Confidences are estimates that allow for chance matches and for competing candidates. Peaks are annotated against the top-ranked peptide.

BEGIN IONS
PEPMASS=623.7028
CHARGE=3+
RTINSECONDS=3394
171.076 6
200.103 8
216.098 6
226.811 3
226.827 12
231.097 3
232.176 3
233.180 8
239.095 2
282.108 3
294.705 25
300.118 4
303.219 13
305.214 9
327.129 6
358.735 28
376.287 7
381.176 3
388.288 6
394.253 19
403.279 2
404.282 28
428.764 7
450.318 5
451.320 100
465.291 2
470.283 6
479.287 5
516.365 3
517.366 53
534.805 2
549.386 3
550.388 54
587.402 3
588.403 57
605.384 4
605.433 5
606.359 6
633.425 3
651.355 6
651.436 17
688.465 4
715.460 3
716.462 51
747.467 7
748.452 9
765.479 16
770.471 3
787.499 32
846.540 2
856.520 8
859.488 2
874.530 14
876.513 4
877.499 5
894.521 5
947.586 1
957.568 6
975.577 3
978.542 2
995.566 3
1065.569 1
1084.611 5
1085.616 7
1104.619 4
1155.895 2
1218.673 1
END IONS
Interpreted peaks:
- y(1) +K(tmtpro), 451.320
- y(2) +V, 550.388
- y(3) +T, 651.436
- y(4) +N, 765.479
- y(5) +E, 894.521
- y(6) +T, 995.566
- b(1) +(tmtpro)-V, 404.282
- b(2) +L, 517.366
- b(3) +A, 588.403
- b(4) +Q, 716.462
- b(5) +A, 787.499
- b(6) +S, 874.530
- b(7) +T, 975.577
- b(8) +E, 1104.619
- b(9) +N, 1218.673
- y(3)-18, 633.425
- y(4)-18, 747.467
- y(4)-17, 748.452
- y(5)-18, 876.513
- y(5)-17, 877.499
- y(6)-17, 978.542
- y(7)-17, 1065.569
- b(5)-17, 770.471
- b(6)-18, 856.520
- b(7)-18, 957.568
- a(1), 376.287
- a(4), 688.465
- a(6), 846.540
- a(7), 947.586
- int. AQ, 200.103
- int. NT, 216.098
- int. TE, 231.097
- whole tag, 305.214
ID: (tmtpro)-VLAQASTENTVK(tmtpro)
Certainty: confident, 99%
Lower-ranked matches: none found
PTMs: a TMTpro tag on the N-terminus and a TMTpro tag on K12; Elemental formula: C69[13C]14H143N17[15N]4O26; Calculated mass: 1868.0864 Da; Error: +0.1 ppm; Intensity explained: 71%; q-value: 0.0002; Residues whose order the peaks leave open: none

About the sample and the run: Protein digestion was performed with trypsin. Data were collected on Orbitrap Fusion Lumos.